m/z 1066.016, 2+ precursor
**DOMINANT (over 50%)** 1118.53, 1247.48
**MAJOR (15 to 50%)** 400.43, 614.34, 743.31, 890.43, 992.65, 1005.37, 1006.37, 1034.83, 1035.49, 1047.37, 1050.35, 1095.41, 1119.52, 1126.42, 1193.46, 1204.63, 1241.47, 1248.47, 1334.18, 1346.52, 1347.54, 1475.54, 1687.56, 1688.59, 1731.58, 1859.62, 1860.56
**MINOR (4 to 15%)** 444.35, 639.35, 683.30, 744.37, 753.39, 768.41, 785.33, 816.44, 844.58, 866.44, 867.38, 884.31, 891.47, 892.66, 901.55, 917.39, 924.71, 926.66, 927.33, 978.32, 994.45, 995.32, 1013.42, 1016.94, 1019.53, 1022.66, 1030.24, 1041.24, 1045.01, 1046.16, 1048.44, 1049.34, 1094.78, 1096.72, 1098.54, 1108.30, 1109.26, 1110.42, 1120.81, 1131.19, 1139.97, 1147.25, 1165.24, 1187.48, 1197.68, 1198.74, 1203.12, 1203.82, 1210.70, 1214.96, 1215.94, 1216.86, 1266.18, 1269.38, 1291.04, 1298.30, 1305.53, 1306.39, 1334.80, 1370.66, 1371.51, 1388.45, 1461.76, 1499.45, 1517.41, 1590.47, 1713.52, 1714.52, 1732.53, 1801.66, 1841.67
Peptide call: LSENPDEVELDFETLQPR
Confidence: 0.99
Molecular formula: C92H143N23O35; Theoretical neutral mass: 2130.0117 Da; Backbone bonds with an ion: 13 of 17; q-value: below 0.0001; Protein match: NET domain-containing protein (BEMITA_LOCUS12449, A0A9P0CDI5); Protein positions: 52-69; Stretches of unproven order: L1-E3, T14-L15, P17-R18
Fragment assignments:
y(10)	1247.48
y(9)	1118.53
y(8)	1005.37
y(11)	1346.52
y(10) isotope	1248.47
y(14)	1687.56
b(16)	1859.62
y(7)	890.43
y(14) isotope	1688.59
y(5)	614.34
y(6)	743.31
b(16) isotope	1860.56
y(11) isotope	1347.54
y(9) isotope	1119.52
y(8) isotope	1006.37
y(12)	1475.54
b(10)	1126.42
b(15)	1731.58
b(11)	1241.47
y(14)++	844.58
b(9)	1013.42
b(8)	884.31
y(7) isotope	891.47
b(15) isotope	1732.53
b(16)-H2O	1841.67
b(7)	785.33
b(12)	1388.45
b(9)-H2O	995.32
b(12)-NH3	1371.51
y(13)	1590.47
y(15)	1801.66
b(13)	1517.41
y(6) isotope	744.37
b(13)-H2O	1499.45
b(10)-H2O	1108.30
b(12)-H2O	1370.66
y(15)++	901.55

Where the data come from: The sample was sourced from Bemisia tabaci. Recorded for this sample: material: whole adult insects; medium: cotton seedlings. Digestion of the proteins employed trypsin. The data come from LTQ Orbitrap Velos. The fragment scans are low resolution (about ±0.5 m/z).